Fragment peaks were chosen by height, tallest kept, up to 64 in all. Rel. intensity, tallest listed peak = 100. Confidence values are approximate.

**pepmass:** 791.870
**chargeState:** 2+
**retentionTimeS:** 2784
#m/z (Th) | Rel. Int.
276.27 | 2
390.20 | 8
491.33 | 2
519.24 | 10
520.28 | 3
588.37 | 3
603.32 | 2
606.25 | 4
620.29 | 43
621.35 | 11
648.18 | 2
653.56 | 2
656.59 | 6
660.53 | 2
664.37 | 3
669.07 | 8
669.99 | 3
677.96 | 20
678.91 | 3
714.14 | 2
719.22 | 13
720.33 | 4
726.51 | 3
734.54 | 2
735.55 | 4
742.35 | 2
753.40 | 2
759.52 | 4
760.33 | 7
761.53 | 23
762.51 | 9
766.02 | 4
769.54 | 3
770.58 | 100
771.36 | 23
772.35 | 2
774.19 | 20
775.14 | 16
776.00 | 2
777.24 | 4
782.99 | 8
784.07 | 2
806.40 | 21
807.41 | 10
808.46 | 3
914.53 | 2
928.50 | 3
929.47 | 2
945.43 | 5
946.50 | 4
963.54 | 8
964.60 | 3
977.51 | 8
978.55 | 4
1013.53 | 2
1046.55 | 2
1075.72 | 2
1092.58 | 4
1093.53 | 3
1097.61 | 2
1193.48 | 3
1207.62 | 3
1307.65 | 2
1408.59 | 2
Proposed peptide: IDFDDK[Carbamyl]SVTENTR
Chance of being right: 90%
Cleavages seen: 11 of 12
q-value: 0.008
Stretches of unproven order: I1-D2
Explained peaks: y3 at 390.20 | b4 at 491.33 | y4 at 519.24 | y4 isotope at 520.28 | y5-NH3 at 603.32 | b5 at 606.25 | y5 at 620.29 | y5 isotope at 621.35 | y11-H2O++ at 669.07 | y11++ at 677.96 | y6 at 719.22 | y6 isotope at 720.33 | b6-NH3 at 760.33 | b6 at 777.24 | p-H2O++ at 782.99 | y7 at 806.40 | y7 isotope at 807.41 | b8-H2O at 945.43 | b8 at 963.54 | b8 isotope at 964.60 | y8 at 977.51 | y8 isotope at 978.55 | b9-H2O at 1046.55 | y9 at 1092.58 | y9 isotope at 1093.53 | b10 at 1193.48 | y10 at 1207.62 | b11 at 1307.65 | b12 at 1408.59

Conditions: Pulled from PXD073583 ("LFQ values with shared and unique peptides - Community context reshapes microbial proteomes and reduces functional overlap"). The sample: medium: YCFA medium. The digest was prepared with trypsin. Frag. method: CID. MS2 resolution: low (0.5 m/z tolerance).